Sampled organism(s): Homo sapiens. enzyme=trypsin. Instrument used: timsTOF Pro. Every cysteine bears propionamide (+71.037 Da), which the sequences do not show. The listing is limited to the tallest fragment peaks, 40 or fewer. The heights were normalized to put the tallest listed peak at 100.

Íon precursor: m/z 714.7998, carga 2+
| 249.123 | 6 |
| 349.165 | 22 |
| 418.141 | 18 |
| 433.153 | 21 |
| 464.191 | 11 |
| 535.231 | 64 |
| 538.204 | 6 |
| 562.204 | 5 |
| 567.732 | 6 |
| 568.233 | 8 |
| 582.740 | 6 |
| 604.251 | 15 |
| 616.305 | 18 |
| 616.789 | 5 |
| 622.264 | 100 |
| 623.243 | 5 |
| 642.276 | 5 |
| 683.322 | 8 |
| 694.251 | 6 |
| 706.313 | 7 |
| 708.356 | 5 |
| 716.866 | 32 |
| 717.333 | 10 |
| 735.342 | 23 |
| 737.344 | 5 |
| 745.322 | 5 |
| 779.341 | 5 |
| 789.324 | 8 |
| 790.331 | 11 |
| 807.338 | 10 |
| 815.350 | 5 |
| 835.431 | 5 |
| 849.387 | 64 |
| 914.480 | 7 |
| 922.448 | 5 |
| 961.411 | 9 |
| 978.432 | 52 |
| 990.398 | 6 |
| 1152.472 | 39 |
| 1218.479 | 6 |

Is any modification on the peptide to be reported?
No, there is none to report.

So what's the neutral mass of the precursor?
The neutral mass is 1427.585 Da, from (m/z − 1.00728) × 2.

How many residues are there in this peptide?
Length: 11 residues.

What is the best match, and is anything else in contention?
EFCENLSADCR
Estimated confidence: 99%

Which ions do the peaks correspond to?
- y5, 622.264
- y4, 535.231
- y7, 849.387
- y8, 978.432
- y9, 1152.472
- y6, 735.342
- y2, 349.165
- b3-H2O, 433.153
- internal CEN, 418.141
- y5-H2O, 604.251
- y3, 464.191
- y6-H2O, 717.333
- b6, 807.338
- y8-NH3, 961.411
- y9-NH3++, 568.233
- b6-H2O, 789.324
- y9-H2O++, 567.732
- b5, 694.251
- a2, 249.123
- a6, 779.341
- b4-H2O, 562.204

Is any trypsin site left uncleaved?
No missed cleavages.

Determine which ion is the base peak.
m/z 622.264 is due to y5, that is, the last 5 residues (SADCR), charge 1+.